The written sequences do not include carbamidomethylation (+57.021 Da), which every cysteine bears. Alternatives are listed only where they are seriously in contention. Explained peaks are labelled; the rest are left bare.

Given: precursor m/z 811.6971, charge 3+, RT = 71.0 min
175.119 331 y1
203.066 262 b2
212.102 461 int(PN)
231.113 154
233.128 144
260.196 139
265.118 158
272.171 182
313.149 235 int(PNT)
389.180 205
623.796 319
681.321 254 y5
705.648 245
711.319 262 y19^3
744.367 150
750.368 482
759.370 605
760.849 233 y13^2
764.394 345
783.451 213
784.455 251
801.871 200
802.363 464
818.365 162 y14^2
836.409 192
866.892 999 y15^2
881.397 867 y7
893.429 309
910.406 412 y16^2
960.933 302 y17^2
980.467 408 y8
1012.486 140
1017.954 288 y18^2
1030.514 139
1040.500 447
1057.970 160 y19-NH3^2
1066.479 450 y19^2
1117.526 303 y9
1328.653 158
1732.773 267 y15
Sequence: SDVPNTSPN(deam)STSQHVAEFETER (confidence 0.90); or SDVPNTSPNSTSQ(deam)HVAEFETER (confidence 0.05)
Formula: C100H153N29O42
Monoisotopic mass: 2432.0728 Da
Precursor mass error: -1.4 ppm
Intensity explained: 54%
Bonds covered: 13 of 21
Protein: Receptor-type tyrosine-protein phosphatase zeta (Ptprz1, B9EKR1)
Protein positions: 493-514
Protein's organism: Mus musculus
Precursor neutral mass: 2432.069 Da
Stretches of unproven order: S1-D2, S10-Q13, A16-E17, F18-E21

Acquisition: This sample is of Mus musculus origin. Conditions of this sample: genotype: wild type. Proteins were cut into peptides with trypsin. Data were collected with HCD fragmentation on Q Exactive Plus.